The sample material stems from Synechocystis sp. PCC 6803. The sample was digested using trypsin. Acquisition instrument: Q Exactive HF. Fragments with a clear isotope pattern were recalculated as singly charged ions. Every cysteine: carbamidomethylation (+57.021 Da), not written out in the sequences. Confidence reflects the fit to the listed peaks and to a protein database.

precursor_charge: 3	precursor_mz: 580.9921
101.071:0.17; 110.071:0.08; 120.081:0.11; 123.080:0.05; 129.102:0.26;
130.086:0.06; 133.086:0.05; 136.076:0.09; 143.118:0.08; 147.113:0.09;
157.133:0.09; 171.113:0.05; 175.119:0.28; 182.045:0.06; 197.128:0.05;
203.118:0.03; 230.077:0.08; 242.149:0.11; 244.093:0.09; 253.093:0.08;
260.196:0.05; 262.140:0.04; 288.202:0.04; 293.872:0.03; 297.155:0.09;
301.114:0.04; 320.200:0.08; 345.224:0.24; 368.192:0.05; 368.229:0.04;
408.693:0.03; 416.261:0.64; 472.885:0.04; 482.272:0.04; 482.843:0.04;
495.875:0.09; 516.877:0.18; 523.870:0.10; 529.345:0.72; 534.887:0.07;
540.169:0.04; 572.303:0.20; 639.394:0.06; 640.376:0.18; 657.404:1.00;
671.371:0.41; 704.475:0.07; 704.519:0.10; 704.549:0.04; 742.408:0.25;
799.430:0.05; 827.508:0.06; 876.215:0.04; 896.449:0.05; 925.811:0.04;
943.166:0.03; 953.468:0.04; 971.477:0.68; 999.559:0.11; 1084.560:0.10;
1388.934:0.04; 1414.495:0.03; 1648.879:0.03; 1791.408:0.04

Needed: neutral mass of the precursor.
Using (m/z − 1.00728) × 3, the mass is 1739.954 Da.

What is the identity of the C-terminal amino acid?
Arginine, symbol R.

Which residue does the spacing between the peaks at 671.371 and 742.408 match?
Between the peaks lies a gap of 71.037, matching alanine (A), for which the residue mass is 71.037.

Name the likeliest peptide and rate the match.
KGTVDAVAGDGIQLAGLR - 99%

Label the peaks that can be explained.
657.404 = y6, 529.345 = y5, 971.477 = b11, 416.261 = y4, 671.371 = b7, 175.119 = y1, 742.408 = b8, 345.224 = y3, 572.303 = b6, 640.376 = y6-NH3, 101.071 = Imm-Q, 242.149 = int IQ, 999.559 = y10, 1084.560 = b12, 244.093 = int AGD, 230.077 = int GDG, 143.118 = int AV-CO, 827.508 = y8, 799.430 = b9, 171.113 = int AV, 896.449 = b10-H2O, 288.202 = y2, 953.468 = b11-H2O, 368.229 = b4-H2O, 301.114 = int AGDG

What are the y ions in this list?
y1, y2, y3, y4, y5, y6, y8 and y10.

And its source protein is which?
Sll1762 protein (sll1762, P73643), residues 269 to 286.

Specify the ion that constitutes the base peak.
m/z 657.404 corresponds to y6, i.e. the last 6 residues (QLAGLR), charge 1+.